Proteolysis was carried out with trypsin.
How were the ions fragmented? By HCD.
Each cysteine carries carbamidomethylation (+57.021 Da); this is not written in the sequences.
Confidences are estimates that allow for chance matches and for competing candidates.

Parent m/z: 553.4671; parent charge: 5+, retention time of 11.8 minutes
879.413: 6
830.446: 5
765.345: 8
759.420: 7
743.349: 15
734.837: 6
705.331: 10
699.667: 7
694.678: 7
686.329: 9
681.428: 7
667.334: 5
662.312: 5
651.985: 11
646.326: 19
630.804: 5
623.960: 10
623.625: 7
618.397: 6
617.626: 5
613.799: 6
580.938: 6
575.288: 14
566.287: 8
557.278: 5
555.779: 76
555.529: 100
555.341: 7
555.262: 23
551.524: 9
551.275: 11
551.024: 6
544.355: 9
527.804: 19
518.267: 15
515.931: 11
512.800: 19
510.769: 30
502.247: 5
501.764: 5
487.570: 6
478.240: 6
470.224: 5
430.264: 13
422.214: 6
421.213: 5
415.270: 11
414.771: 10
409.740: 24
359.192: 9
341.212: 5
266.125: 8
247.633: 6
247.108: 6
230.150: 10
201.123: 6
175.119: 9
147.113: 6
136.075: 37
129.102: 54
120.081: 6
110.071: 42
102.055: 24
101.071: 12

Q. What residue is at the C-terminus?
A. Lysine (K).

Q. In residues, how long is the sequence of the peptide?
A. Residues: 22.

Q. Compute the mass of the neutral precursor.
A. 2762.299 Da, calculated as (m/z − 1.00728) × 5.

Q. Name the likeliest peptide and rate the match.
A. TKEYQDLQHLDNEESDHHQLRK
How sure: confident, 99%
Not ruled out: none

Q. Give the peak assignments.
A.
147.113: y_1
544.355: y_4
341.212: y_5^2
409.740: y_6^2
510.769: y_8^2
575.288: y_9^2
879.413: y_14^2
705.331: y_17^3
230.150: b_2
359.192: b_3
765.345: b_6
686.329: b_11^2
743.349: b_12^2
129.102: y_1-18
501.764: y_8-18^2
566.287: y_9-18^2
630.804: y_10-18^2
734.837: b_12-17^2
101.071: immonium Q
102.055: immonium E
110.071: immonium H
136.075: immonium Y

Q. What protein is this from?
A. Asialoglycoprotein receptor 1 (ASGR1, P07306), residues 2 to 23.